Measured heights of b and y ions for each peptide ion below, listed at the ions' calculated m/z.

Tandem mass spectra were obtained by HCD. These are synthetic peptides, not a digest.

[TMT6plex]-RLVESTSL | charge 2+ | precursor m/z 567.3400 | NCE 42
132.1019 68 y1+
219.1339 100 y2+
320.1816 3 y3+
364.2368 63 b4++
386.2713 33 b1+
407.7528 44 b5++
458.2767 35 b6++
499.3554 8 b2+
501.7927 26 b7++
598.4238 9 b3+
727.4664 28 b4+
814.4984 13 b5+
915.5461 9 b6+
1002.5781 3 b7+

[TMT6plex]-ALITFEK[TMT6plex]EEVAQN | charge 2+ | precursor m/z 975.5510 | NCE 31
261.1194 11 y2+
301.2073 47 b1+
332.1565 7 y3+
414.2914 70 b2+
527.3754 59 b3+
628.4232 21 b4+
631.3997 10 b7++
695.9210 30 b8++
760.4423 89 b9++
775.4915 8 b5+
809.9764 100 b10++
845.4950 77 b11++
904.5341 18 b6+
909.5243 93 b12++
1046.5680 11 y7+
1175.6106 5 y8+
1322.6790 5 y9+
1423.7267 12 y10+

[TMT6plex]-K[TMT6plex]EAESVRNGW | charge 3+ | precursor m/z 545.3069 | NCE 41
205.0972 18 y1+
262.1186 15 y2+
294.2177 10 b1++
358.7390 35 b2++
376.1616 2 y3+
394.2575 14 b3++
458.7788 59 b4++
502.2949 100 b5++
551.8290 40 b6++
587.4281 3 b1+
629.8796 4 b7++
631.3311 9 y5+
718.3631 28 y6+
847.4057 14 y7+
916.5504 6 b4+
918.4428 27 y8+
1003.5825 4 b5+
1047.4854 19 y9+
1102.6509 4 b6+

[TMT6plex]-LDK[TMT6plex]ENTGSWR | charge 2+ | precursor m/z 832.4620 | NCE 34
175.1190 100 y1+
343.2543 25 b1+
361.1983 14 y2+
448.2303 8 y3+
458.2812 83 b2+
505.2518 22 y4+
529.8160 8 b5++
580.3398 11 b6++
603.8251 52 y8++
606.2994 18 y5+
608.8505 11 b7++
652.3665 20 b8++
720.3423 44 y6+
745.4062 13 b9++
849.3849 12 y7+
944.5817 9 b4+
1058.6246 7 b5+
1206.6428 55 y8+
1303.7258 9 b8+
1321.6698 16 y9+
1489.8051 54 b9+

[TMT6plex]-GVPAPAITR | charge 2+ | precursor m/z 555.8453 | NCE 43
175.1190 72 y1+
276.1666 13 y2+
279.1739 2 y5++
287.1917 100 b1+
386.2601 93 b2+
389.2507 5 y3+
460.2878 2 y4+
483.3128 6 b3+
554.3500 87 b4+
557.3406 19 y5+
628.3777 6 y6+
651.4027 3 b5+
722.4398 38 b6+
725.4304 62 y7+
824.4988 5 y8+
835.5239 4 b7+

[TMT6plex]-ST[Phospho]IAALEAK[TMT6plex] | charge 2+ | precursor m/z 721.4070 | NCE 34
317.2022 47 b1+
376.2757 63 y1+
447.3128 100 y2+
498.2162 44 b2+
576.3555 54 y3+
611.3003 12 b3+
682.3374 25 b4+
689.4395 69 y4+
753.3745 17 b5+
760.4766 67 y5+
831.5137 95 y6+
866.4586 9 b6+
944.5978 89 y7+
995.5012 9 b7+
1066.5383 4 b8+